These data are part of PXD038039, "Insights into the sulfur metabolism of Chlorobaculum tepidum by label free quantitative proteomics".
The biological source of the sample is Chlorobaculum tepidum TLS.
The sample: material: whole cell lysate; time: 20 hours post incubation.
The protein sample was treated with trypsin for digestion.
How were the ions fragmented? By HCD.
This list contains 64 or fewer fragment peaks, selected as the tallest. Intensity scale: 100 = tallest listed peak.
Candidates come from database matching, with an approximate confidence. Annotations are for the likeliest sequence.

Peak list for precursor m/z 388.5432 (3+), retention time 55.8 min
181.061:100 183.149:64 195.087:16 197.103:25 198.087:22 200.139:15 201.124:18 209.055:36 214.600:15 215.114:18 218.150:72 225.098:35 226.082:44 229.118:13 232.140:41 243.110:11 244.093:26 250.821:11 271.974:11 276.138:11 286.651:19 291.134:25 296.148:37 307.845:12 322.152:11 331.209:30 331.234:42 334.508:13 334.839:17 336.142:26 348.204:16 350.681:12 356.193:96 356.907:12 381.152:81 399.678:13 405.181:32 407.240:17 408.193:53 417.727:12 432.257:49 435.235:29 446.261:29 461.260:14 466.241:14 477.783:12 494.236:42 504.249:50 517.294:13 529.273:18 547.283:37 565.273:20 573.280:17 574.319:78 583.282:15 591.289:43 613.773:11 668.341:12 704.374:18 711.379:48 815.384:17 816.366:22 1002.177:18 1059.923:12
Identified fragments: y2 (218.150), y3 (331.234), y4 (446.261), y5 (517.294), y6 (574.319), y7 (711.379), y7(2+) (356.193), y9(2+) (461.260), y9(3+) (307.845), b2 (243.110), y2-18 (200.139), y2-17 (201.124), b2-18 (225.098), b2-17 (226.082), b3-18 (322.152), b4-18 (435.235), b5-17 (573.280), b5-18(2+) (286.651), b7-18(2+) (350.681), b8-18 (815.384), b8-17 (816.366), b8-18(2+) (408.193), a2 (215.114), GAD internal (244.093), PIH internal (348.204), HGAD internal (381.152), PIHGAD internal (591.289)
Ranked matches: {"QNPIHGADLAK": 0.99}
PTMs: none
Share of listed intensity explained: 49%
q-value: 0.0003
Protein: NAD(P)-binding domain-containing protein (CT0483, Q8KF49)
Residues: 183-193
Organism: Chlorobaculum tepidum
Apparently also in the isolation window: M(+15.99)KEVIDTVGR (3+), giving y2 (232.140), b2 (276.138), y3 (331.209), b3 (405.181), y4 (432.257), b4 (504.249), y5 (547.283)